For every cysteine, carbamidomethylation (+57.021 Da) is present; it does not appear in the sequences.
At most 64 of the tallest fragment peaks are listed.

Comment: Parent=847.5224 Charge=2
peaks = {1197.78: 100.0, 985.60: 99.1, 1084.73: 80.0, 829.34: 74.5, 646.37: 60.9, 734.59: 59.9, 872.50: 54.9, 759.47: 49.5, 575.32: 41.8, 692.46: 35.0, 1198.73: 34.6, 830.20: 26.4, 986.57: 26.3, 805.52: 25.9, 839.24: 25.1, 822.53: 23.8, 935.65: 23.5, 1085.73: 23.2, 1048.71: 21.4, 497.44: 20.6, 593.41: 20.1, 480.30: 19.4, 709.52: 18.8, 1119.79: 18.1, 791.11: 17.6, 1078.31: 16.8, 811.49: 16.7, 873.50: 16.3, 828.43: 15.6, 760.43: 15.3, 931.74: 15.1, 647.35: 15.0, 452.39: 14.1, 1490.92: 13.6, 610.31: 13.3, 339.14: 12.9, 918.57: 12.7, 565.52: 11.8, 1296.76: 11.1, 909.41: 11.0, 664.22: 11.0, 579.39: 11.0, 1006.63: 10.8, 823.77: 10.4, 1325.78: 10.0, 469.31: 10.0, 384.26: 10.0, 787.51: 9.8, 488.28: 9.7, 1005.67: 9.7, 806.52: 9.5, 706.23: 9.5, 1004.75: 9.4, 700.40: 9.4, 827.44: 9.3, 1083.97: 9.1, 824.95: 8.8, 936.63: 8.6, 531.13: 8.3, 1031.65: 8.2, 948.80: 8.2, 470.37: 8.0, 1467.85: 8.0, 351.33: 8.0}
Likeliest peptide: LLGNVLVIILASHFGK
Conf.: very high
Mods: none | Molecular formula: C81H136N20O19 | Bonds covered: 14 of 15 | Protein: Globin B1 (LOC100068926, F6RF57) | Residues whose order the peaks leave open: G15-K16
Ion assignments: 351.33 (y3) | 488.28 (y4) | 575.32 (y5) | 646.37 (y6) | 759.47 (y7) | 872.50 (y8) | 985.60 (y9) | 1084.73 (y10) | 1197.78 (y11) | 1296.76 (y12) | 706.23 (y13++) | 1467.85 (y14) | 734.59 (y14++) | 791.11 (y15++) | 497.44 (b5) | 610.31 (b6) | 709.52 (b7) | 822.53 (b8) | 935.65 (b9) | 1048.71 (b10) | 1119.79 (b11) | 1490.92 (b14) | 480.30 (b5-NH3) | 593.41 (b6-NH3) | 692.46 (b7-NH3) | 805.52 (b8-NH3) | 918.57 (b9-NH3) | 1031.65 (b10-NH3) | 1325.78 (b13-H2O) | 469.31 (a5) | 647.35 (y6 iso1) | 760.43 (y7 iso1) | 806.52 (b8-NH3 iso1) | 873.50 (y8 iso1) | 936.63 (b9 iso1) | 986.57 (y9 iso1) | 1085.73 (y10 iso1) | 1198.73 (y11 iso1)

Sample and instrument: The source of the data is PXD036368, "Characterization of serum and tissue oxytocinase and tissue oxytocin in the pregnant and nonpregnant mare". The biological material was derived from Equus caballus. Proteins were proteolysed with trypsin. The instrument in this experiment was Orbitrap Fusion. Fragment masses are of low resolution, good to about 0.5 m/z.